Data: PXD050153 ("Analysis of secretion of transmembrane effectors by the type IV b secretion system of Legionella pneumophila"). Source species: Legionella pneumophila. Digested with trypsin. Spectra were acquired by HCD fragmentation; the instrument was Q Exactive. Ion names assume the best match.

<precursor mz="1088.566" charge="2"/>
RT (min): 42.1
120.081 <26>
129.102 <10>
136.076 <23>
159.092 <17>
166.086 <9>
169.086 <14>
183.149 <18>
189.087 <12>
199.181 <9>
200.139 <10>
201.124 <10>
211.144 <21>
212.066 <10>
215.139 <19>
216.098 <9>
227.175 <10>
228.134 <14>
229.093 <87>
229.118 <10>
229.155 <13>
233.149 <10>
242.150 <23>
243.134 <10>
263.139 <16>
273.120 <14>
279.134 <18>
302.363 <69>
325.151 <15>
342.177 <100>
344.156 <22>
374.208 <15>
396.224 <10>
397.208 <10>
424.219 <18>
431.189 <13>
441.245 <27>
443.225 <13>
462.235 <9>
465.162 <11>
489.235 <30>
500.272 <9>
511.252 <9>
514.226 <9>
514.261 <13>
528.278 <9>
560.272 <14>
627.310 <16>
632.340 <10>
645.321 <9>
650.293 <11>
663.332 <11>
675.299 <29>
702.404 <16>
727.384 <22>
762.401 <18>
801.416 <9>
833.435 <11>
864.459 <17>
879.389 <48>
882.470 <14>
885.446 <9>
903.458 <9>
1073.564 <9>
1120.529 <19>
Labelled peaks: y2 +TL at 233.149 | y7 at 663.332 | y8 +V at 762.401 | y9 +A at 833.435 | b2 +NN at 229.093 | b3 +I at 342.177 | b4 +V at 441.245 | b5 +S at 528.278 | b9 at 882.470 | y2-H2O at 215.139 | y7-H2O at 645.321 | b2-NH3 at 212.066 | b3-NH3 at 325.151 | b4-NH3 at 424.219 | b5-NH3 at 511.252 | b9-H2O at 864.459 | AVG internal at 228.134 | VAA internal at 242.150 | GTN internal at 273.120 | GTNA internal at 344.156 | imm Y at 136.076
Potential peptides:
  NNIVSGPTVAAGYVAVGTNASTL [90%]
Modifications: none
Molecular formula: C94H154N26O33
Cleavages seen: 9 of 22
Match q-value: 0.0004
Source protein: Outer membrane protein assembly factor BamB (bamB, Q5X521)
Taxon: Legionella pneumophila
Neutral mass: 2175.117 Da
Termini: one end was not made by the enzyme